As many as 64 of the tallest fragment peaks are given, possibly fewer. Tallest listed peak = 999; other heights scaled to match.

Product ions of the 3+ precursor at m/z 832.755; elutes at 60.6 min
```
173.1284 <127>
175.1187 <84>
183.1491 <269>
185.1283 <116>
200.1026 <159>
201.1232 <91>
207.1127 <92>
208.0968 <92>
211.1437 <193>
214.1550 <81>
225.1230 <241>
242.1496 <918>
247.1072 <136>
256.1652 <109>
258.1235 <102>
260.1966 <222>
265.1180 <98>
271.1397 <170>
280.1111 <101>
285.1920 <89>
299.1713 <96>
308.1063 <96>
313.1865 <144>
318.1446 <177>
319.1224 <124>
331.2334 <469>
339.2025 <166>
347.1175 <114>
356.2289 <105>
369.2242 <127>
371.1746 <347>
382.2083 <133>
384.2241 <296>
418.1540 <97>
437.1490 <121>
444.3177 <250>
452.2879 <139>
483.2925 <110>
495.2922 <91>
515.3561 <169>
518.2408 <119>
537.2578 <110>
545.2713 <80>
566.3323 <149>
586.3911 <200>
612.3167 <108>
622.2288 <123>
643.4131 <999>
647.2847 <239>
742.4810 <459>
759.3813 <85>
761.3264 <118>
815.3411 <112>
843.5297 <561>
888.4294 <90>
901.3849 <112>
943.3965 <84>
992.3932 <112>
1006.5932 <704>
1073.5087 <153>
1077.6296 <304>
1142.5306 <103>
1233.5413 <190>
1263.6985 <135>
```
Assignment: IQPIC[+57.0215]FENAC[+57.0215]WAYTVGAAIAIK - 99%
Chemical formula: C114H174N28O31S2 | Explained intensity: 79% | Protein match: GGGtGRT protein (RIL182_01792, C7GFG3) | Precursor neutral mass: 2495.243 Da | Stretches of unproven order: I1-Q2, N8-A9, I21-K22
Fragment annotation: 260.20 = y2 | 331.23 = y3 | 444.32 = y4 | 515.36 = y5 | 586.39 = y6 | 643.41 = y7 | 742.48 = y8 | 843.53 = y9 | 1006.59 = y10 | 1077.63 = y11 | 1263.70 = y12 | 242.15 = b2 | 339.20 = b3 | 452.29 = b4 | 612.32 = b5 | 759.38 = b6 | 888.43 = b7 | 1073.51 = b9 | 1233.54 = b10 | 225.12 = b2-NH3 | 214.16 = a2 | 173.13 = internal TV-CO | 183.15 = internal PI-CO | 185.13 = internal AI | 200.10 = internal GAA | 201.12 = internal TV | 211.14 = internal PI | 247.11 = internal YT-H2O | 256.17 = internal AAI | 258.12 = internal WA | 265.12 = internal YT | 280.11 = internal C[+57.0215]F-CO | 299.17 = internal VGAA | 308.11 = internal C[+57.0215]F | 313.19 = internal GAAI | 319.12 = internal C[+57.0215]W-CO | 347.12 = internal C[+57.0215]W | 371.17 = internal PIC[+57.0215] | 418.15 = internal AC[+57.0215]W | 437.15 = internal C[+57.0215]FE | 518.24 = internal PIC[+57.0215]F | 647.28 = internal PIC[+57.0215]FE | 761.33 = internal PIC[+57.0215]FEN

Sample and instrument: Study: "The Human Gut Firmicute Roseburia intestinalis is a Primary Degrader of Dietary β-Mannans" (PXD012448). The material is from Roseburia intestinalis L1-82. Conditions of this sample: strain: L1-82; genome: PRJNA30005; medium: YCFA with 0.5% acetylated galactoglucomannan; time: mid-exponential phase. enzyme=trypsin. Fragmentation: HCD; instrument: Q Exactive.